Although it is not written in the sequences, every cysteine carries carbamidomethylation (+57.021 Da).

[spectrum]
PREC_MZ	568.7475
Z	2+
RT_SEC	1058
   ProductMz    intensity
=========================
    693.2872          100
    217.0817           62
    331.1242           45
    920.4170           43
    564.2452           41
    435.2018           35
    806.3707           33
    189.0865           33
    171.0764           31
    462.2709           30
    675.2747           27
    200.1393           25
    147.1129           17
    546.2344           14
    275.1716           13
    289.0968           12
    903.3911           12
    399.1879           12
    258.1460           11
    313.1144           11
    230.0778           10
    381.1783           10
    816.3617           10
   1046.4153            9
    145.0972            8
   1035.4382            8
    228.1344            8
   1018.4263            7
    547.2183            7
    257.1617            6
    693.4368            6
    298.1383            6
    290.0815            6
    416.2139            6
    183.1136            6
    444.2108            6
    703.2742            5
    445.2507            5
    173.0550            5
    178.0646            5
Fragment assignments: 147.1129 = y1 +K, 275.1716 = y2 +Q, 435.2018 = y3 +C, 564.2452 = y4 +E, 693.2872 = y5 +E, 806.3707 = y6 +I, 920.4170 = y7 +N, 1035.4382 = y8 +D, 217.0817 = b2 +TD, 331.1242 = b3 +N, 444.2108 = b4 +I, 257.1617 = y2-H2O, 258.1460 = y2-NH3, 546.2344 = y4-H2O, 547.2183 = y4-NH3, 675.2747 = y5-H2O, 903.3911 = y7-NH3, 313.1144 = b3-H2O, 189.0865 = a2, 416.2139 = a4, 200.1393 = NI-CO internal, 228.1344 = NI internal, 230.0778 = DN internal, 289.0968 = CQ internal, 290.0815 = EC internal
Proposed sequence: TDNIEECQK (prob. 99%)
Modifications: only the fixed ones; Elemental formula: C44H73N13O20S; Calculated mass: 1135.4816 Da; Precursor mass error: -1.0 ppm; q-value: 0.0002; From protein: Plasma kallikrein (Klkb1, P26262); Organism: Mus musculus; Observed mass: 1135.480 Da; Stretches of unproven order: none

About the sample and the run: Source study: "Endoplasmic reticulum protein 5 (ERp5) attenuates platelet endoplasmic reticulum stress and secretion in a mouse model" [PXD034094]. Derived from Mus musculus. Washed mouse platelets stimulated with thrombin (0.5 U/ml, 5 min); releasate and pellet lysed in SDC, reduced, alkylated, trypsin-digested, StageTip cleanup; nanoLC C18 50 cm, 70 min gradient, Orbitrap DDA top-20 HCD. Sample conditions: genotype: wild type; material: platelet releasate; treatment: thrombin 0.5 U/ml; time: 5 min; sex: male. The peptides result from digestion with trypsin. Setup: Q Exactive HF, HCD.